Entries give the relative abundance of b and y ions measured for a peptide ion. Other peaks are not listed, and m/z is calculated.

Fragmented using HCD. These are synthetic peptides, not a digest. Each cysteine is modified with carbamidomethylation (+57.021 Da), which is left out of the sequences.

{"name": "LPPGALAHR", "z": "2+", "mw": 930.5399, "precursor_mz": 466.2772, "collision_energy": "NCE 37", "msms": [[175.12, 14, "y1"], [211.14, 9, "b2"], [312.18, 2, "y2"], [361.21, 35, "y7^2"], [383.21, 5, "y3"], [409.74, 33, "y8^2"], [496.30, 4, "y4"], [567.34, 5, "y5"], [624.36, 20, "y6"], [721.41, 100, "y7"], [818.46, 3, "y8"]]}

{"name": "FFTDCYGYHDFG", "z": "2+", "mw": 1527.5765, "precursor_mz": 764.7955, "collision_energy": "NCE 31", "msms": [[223.11, 6, "y2"], [295.14, 67, "b2"], [338.13, 3, "y3"], [396.19, 9, "b3"], [475.19, 100, "y4"], [509.69, 4, "y8^2"], [511.22, 4, "b4"], [638.26, 17, "y5"], [653.75, 2, "b10^2"], [671.25, 2, "b5"], [695.28, 55, "y6"], [858.34, 43, "y7"], [1018.37, 44, "y8"], [1133.40, 49, "y9"], [1234.45, 94, "y10"], [1306.48, 4, "b10"], [1381.52, 13, "y11"]]}

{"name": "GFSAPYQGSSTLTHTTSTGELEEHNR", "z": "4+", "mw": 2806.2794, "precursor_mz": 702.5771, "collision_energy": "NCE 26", "msms": [[205.10, 10, "b2"], [292.13, 9, "b3"], [399.20, 1, "y6^2"], [426.22, 3, "y3"], [555.26, 2, "y4"], [667.32, 2, "y18^3"], [684.31, 4, "y5"], [686.32, 10, "y19^3"], [687.32, 3, "y12^2"], [729.01, 8, "y20^3"], [755.85, 3, "y13^2"], [783.36, 8, "y21^3"], [797.39, 2, "y6"], [806.37, 4, "y14^2"], [815.71, 100, "y22^3"], [839.39, 10, "y23^3"], [868.40, 4, "y24^3"], [913.44, 3, "y16^2"], [956.95, 3, "y17^2"], [983.45, 2, "y8"], [1000.47, 2, "y18^2"], [1028.98, 20, "y19^2"], [1084.50, 8, "y9"], [1093.01, 13, "y20^2"], [1171.53, 2, "y10"], [1174.54, 6, "y21^2"], [1223.07, 1, "y22^2"]]}